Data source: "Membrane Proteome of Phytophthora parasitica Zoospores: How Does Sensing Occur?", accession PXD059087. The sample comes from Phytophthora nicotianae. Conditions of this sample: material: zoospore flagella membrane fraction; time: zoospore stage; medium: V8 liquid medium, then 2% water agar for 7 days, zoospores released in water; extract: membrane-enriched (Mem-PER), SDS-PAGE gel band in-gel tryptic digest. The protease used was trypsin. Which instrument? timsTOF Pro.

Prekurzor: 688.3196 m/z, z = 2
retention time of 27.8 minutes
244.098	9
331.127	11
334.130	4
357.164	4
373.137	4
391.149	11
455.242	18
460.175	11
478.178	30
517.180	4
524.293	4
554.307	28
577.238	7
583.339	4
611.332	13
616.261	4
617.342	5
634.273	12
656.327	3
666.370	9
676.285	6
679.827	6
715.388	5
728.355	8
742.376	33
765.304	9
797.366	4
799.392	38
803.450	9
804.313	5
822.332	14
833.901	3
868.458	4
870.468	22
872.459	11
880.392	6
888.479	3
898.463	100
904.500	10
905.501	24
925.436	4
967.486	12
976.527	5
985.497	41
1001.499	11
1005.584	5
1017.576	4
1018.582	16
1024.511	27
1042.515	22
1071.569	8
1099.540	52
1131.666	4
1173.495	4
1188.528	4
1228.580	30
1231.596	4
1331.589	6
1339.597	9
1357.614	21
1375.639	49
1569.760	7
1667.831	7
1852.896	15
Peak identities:
internal-SGGE: 331.127
y3: 334.130
y4-H2O: 373.137
y4: 391.149
b4: 455.242
y5-H2O: 460.175
y5: 478.178
b5: 554.307
y6: 577.238
a6: 583.339
b6: 611.332
y7-H2O: 616.261
y7: 634.273
b7: 742.376
y8: 765.304
b8: 799.392
y9-H2O: 804.313
y9: 822.332
a9: 870.468
b9: 898.463
b10-H2O: 967.486
b10: 985.497
b11-H2O: 1024.511
b11: 1042.515
b12: 1099.540
b13: 1228.580
p: 1375.639
Likeliest peptide: GIHFVGMGVSGGEE
ID confidence: 0.99
Mods: none; Precursor mass error: +0.6 ppm; Backbone bonds with an ion: 10 of 13; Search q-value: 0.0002; Order not fixed by the main ion series: G1-F4